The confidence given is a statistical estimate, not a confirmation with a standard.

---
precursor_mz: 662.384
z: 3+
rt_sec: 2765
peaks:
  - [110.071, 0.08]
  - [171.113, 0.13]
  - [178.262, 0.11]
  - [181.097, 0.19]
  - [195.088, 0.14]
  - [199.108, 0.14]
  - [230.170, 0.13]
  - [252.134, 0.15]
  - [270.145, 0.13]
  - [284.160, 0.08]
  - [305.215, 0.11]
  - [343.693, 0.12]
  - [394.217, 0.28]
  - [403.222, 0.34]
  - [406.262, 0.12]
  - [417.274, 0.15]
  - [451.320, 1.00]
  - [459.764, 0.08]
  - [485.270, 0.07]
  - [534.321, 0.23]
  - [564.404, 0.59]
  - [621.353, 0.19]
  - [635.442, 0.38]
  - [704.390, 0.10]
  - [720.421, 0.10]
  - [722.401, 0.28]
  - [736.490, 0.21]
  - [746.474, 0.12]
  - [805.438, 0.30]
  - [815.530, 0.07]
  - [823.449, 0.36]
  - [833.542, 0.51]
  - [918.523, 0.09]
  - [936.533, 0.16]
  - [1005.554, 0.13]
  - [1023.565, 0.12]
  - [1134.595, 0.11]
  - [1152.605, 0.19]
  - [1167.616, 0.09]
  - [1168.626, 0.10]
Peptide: [TMTpro]-TQSTTLSEPTAIK[TMTpro] (prob. 0.99)
Chemical formula: C74[13C]14H151N17[15N]4O29 | Calculated mass: 1984.1338 Da | Explained intensity: 81% | Cleavages seen: 12 of 12 | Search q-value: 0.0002 | Species: Mus musculus | Order taken from the database: none
Peak labels:
451.32 → y1+
564.40 → y2+
833.54 → y5+
635.44 → y3+
823.45 → b5+
403.22 → int STTL
805.44 → b5-H2O+
722.40 → b4+
534.32 → b2+
736.49 → y4+
621.35 → b3+
1152.61 → b8+
181.10 → int PT-H2O
936.53 → b6+
252.13 → int PTA-H2O
417.27 → y5++
199.11 → int PT
270.15 → int PTA
1005.55 → b7-H2O+
171.11 → int PT-CO
1023.57 → b7+
406.26 → b1+
305.22 → whole tag
1134.60 → b8-H2O+
704.39 → b4-H2O+
918.52 → b6-H2O+
815.53 → y5-H2O+

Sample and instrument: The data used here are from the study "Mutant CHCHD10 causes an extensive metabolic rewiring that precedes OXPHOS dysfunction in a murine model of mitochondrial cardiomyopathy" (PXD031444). The sample was obtained from Mus musculus. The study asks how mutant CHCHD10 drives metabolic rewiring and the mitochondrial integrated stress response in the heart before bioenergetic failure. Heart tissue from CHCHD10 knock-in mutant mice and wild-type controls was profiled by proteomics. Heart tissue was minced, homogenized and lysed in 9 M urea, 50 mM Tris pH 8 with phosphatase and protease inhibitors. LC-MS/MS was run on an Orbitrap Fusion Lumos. Recorded for this sample: material: heart. Enzyme: trypsin. Instrument: Orbitrap Fusion Lumos, HCD.